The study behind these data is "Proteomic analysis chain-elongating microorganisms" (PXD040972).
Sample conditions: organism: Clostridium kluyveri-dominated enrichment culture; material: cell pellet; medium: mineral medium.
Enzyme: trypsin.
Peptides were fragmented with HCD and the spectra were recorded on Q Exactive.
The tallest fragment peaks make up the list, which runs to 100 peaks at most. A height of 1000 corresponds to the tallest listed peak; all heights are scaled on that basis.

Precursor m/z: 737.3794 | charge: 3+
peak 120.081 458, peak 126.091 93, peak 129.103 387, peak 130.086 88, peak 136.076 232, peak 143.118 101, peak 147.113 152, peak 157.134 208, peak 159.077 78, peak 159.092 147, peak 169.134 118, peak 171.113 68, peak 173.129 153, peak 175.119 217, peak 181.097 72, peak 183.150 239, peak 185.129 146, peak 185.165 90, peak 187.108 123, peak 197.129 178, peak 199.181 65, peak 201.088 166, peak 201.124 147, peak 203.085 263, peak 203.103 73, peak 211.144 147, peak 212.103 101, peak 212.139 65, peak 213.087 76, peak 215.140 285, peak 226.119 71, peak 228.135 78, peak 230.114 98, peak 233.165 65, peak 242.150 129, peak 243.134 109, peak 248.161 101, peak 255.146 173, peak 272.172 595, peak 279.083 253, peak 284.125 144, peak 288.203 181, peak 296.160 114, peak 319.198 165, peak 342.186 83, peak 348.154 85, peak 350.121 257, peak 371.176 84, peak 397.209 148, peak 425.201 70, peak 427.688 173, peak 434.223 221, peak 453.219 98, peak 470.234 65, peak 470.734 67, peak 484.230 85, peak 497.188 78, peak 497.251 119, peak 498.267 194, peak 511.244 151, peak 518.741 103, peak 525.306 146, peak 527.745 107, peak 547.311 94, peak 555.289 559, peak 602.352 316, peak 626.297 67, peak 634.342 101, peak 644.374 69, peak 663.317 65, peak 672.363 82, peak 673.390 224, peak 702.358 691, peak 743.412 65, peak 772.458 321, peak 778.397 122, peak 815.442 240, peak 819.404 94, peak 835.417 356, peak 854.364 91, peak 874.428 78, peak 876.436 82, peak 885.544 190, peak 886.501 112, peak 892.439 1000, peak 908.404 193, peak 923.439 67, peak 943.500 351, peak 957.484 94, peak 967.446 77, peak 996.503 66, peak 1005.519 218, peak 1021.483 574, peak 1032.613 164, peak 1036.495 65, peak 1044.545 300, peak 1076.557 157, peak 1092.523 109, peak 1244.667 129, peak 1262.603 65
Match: MM[Oxidation]AFKPDALIALGGGSSIDATK
Certainty: 0.55
Could also be: M[Oxidation]MAFKPDALIALGGGSSIDATK (prob. 0.45)
The site of the modification is ambiguous.
Precursor neutral mass: 2209.116 Da
Fragment ions under the best match:
mz,ion
120.081,imm F
129.103,y1-H2O+
130.086,y1-NH3+
147.113,y1+
228.135,internal LGG
242.150,internal ALG
248.161,y2+
279.083,b2+
284.125,internal PDA
319.198,y3+
350.121,b3+
397.209,internal PDAL
434.223,y4+
497.188,b4+
511.244,b9++
547.311,y5+
634.342,y6+
778.397,y8+
835.417,y9+
874.428,y10-H2O+
892.439,y10+
908.404,b8+
957.484,b9-CH4SO+
1005.519,y11+
1021.483,b9+
1076.557,y12+